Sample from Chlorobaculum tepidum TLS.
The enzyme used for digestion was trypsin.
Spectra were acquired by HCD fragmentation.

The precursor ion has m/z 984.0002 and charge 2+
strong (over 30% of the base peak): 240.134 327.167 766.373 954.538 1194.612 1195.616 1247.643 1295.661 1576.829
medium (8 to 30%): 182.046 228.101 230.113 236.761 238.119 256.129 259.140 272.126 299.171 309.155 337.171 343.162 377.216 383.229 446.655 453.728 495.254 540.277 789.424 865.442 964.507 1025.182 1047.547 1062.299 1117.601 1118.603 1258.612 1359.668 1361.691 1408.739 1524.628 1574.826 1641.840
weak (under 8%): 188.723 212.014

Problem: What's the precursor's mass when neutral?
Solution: 1965.986 Da, calculated as (m/z − 1.00728) × 2.

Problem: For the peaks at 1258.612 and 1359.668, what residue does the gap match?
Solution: Gap 101.056: threonine (T), residue mass 101.048.

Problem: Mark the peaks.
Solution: 766.373 [y(6)] | 327.167 [b(4)] | 1576.829 [y(14)-CH4SO] | 1295.661 [y(11)-CH4SO] | 1195.616 [y(10)-CH4SO isotope] | 240.134 [b(3)] | 1194.612 [y(10)-CH4SO] | 865.442 [y(7)] | 540.277 [y(4)] | 1359.668 [y(11)] | 256.129 [ASP internal] | 1047.547 [y(9)-CH4SO] | 309.155 [b(4)-H2O] | 230.113 [AAS internal] | 964.507 [y(8)] | 383.229 [PALT internal] | 1258.612 [y(10)] | 1408.739 [y(12)-CH4SO] | 495.254 [b(6)] | 238.119 [ASP-H2O internal] | 299.171 [a(4)] | 377.216 [y(3)] | 259.140 [y(2)-NH3]

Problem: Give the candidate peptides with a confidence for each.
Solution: PAASPALTFM[+15.9949]VVPEYTTR, near certain, 99%

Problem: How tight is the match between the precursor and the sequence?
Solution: Expected m/z 984.0008; deviation -0.6 ppm.

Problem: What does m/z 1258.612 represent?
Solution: That's y(10) at m/z 1258.612, in other words the last 10 residues (FMVVPEYTTR), charge 1+.

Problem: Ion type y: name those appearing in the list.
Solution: y3, y4, y6, y7, y8, y10 and y11.